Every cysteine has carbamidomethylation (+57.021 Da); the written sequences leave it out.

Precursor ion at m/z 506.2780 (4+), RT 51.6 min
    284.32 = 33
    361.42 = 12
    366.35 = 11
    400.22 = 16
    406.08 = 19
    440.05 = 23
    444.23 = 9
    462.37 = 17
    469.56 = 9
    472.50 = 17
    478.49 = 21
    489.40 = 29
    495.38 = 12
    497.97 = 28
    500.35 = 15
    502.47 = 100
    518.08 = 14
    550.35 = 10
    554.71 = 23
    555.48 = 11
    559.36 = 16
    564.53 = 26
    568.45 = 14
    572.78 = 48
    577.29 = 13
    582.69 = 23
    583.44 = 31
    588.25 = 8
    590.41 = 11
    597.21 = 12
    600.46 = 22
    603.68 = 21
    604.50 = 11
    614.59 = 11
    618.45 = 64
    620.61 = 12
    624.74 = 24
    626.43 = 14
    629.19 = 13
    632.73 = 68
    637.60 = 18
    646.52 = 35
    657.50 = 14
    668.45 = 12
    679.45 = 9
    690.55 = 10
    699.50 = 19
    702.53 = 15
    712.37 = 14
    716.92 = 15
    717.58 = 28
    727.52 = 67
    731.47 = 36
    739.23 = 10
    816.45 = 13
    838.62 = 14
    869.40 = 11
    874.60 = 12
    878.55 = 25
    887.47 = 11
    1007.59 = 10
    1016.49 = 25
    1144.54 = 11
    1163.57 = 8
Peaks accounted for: 361.42 y3; 489.40 y4; 618.45 y5; 731.47 y6; 878.55 y7; 1007.59 y8; 568.45 y10^2; 668.45 y12^2; 716.92 y13^2; 838.62 y15^2; 583.44 y16^3; 462.37 b4; 590.41 b5; 816.45 b7; 887.47 b8; 1144.54 b11; 572.78 b11^2; 646.52 b12^2; 869.40 b8-18; 440.05 y7^2 or y12-18^3; 444.23 b4-18 or b8^2
Leading candidate: KFADKPEAGAEFIEKTLK, probability 99%
Chemical formula: C93H148N22O28
Theoretical neutral mass: 2021.0833 Da
Precursor error: -0.2 ppm
Share of listed intensity explained: 34%
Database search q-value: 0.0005
Source protein: 3-hydroxyacyl-CoA dehydrogenase (HADH, A0A6J0TYF5)
Residues: 77-94
Species: Pogona vitticeps
Neutral mass: 2021.083 Da
Order not shown by the fragments: K1-F2, G9-A10, T16-K18

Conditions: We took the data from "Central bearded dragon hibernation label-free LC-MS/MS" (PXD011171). organism=Pogona vitticeps. Digestion enzyme: trypsin. Instrument for these spectra: Orbitrap Fusion Lumos. Fragments were measured at unit resolution, so match them within 0.5 m/z.